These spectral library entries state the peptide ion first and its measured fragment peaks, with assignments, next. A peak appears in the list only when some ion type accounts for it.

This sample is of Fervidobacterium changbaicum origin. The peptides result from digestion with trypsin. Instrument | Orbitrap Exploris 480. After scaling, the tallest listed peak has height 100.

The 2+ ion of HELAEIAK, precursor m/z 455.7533
129.102:100 "y1-H2O"
130.086:54 "y1-NH3"
147.113:85 "y1"
218.150:52 "y2"
239.114:24 "a2"
249.098:15 "b2-H2O"
267.109:52 "b2"
314.172:24 "int ELA"
331.232:13 "y3"
362.185:15 "b3-H2O"
380.190:21 "b3"
443.215:16 "int ELAE"
451.230:26 "b4"
552.275:12 "a5"
580.271:85 "b5"
644.401:26 "y6"
693.350:29 "b6"
746.376:66 "b7-H2O"
773.440:35 "y7"
Posterior probability: 99%

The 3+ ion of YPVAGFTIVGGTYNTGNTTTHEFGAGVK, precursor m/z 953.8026
120.081:20 "F immonium"
129.102:20 "y1-H2O"
130.086:20 "y1-NH3"
136.075:100 "Y immonium"
147.112:31 "y1"
169.133:47 "int PV-CO"
197.128:35 "int PV"
215.139:13 "int TI"
216.098:15 "int NT"
229.155:22 "y2-NH3"
233.128:60 "a2"
261.122:81 "b2"
268.166:31 "int PVA"
303.203:17 "y3"
306.145:12 "int GFT"
360.190:41 "b3"
377.183:13 "int AGFT"
403.234:14 "a4"
431.235:30 "b4"
472.254:27 "int PVAGF"
473.249:15 "y9²⁺"
573.306:14 "int PVAGFT"
578.333:19 "y6"
635.318:14 "b6"
707.377:26 "y7"
718.349:18 "b7-H2O"
844.430:33 "y8"
849.437:27 "b8"
945.474:27 "y9"
947.926:14 "y19-NH3²⁺"
956.441:34 "y19²⁺"
997.462:26 "y20-NH3²⁺"
1005.978:18 "y20²⁺"
1046.532:34 "y10"
1062.531:12 "y21²⁺"
1113.041:17 "y22²⁺"
1145.600:12 "b12-H2O"
1146.604:12 "b12-H2O M+1"
1147.574:29 "y11"
1250.600:12 "y25²⁺"
1261.631:18 "y12"
1300.649:12 "y13-H2O"
1318.640:44 "y13"
1419.676:27 "y14"
1533.732:23 "y15"
1696.785:12 "y16"
1894.852:12 "y19-NH3"
1911.897:25 "y19"
2010.973:17 "y20"
Posterior probability: 99%

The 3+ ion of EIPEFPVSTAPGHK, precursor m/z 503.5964
120.081:57 "F immonium"
129.102:21 "y1-H2O"
147.113:8 "y1"
215.139:100 "a2"
219.627:9 "y4²⁺"
225.124:7 "b2-H2O"
243.135:14 "b2"
284.171:8 "y2"
292.141:9 "int PGH"
374.170:33 "int PEF"
420.235:8 "y4-H2O"
438.245:64 "y4"
447.249:11 "y9²⁺"
471.222:14 "int PEFP"
509.282:13 "y5"
570.293:8 "int PEFPV"
610.327:13 "y6"
697.360:30 "y7"
796.425:7 "y8"
893.483:42 "y9"
1040.551:12 "y10"
Posterior probability: 99%

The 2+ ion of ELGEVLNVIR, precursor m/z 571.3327
143.117:4 "int LG-CO"
159.076:8 "int GE-CO"
171.113:4 "int LG"
175.119:25 "y1"
187.071:64 "int GE"
201.124:4 "int EV-CO"
215.139:95 "a2"
225.123:27 "b2-H2O"
228.135:5 "int LN"
229.119:5 "int EV"
243.134:13 "b2"
286.140:11 "int GEV"
288.203:15 "y2"
300.156:6 "b3"
327.201:6 "int VLN"
387.272:9 "y3"
411.188:17 "b4-H2O"
501.313:36 "y4"
510.257:4 "b5-H2O"
597.372:3 "y5-NH3"
614.397:76 "y5"
713.465:62 "y6"
842.511:13 "y7"
899.530:100 "y8"
Posterior probability: 99%

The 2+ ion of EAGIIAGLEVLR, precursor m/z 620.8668
129.066:2 "int AG"
143.118:24 "int GI-CO"
157.133:3 "int IA-CO"
171.113:5 "int GI"
173.092:13 "a2"
175.119:13 "y1"
183.076:21 "b2-H2O"
185.127:3 "int IA"
199.181:3 "int II-CO"
201.087:8 "b2"
213.160:3 "int VL"
227.176:2 "int II"
240.097:6 "b3-H2O"
242.149:7 "int AGI"
258.109:39 "b3"
271.176:3 "y2-NH3"
284.197:3 "int GII"
288.203:5 "y2"
343.197:21 "a4"
353.181:14 "b4-H2O"
371.193:15 "b4"
387.273:7 "y3"
466.265:6 "b5-H2O"
516.314:5 "y4"
629.400:5 "y5"
686.419:52 "y6"
757.457:89 "y7"
870.541:100 "y8"
983.619:6 "y9"
1040.654:14 "y10"
Posterior probability: 99%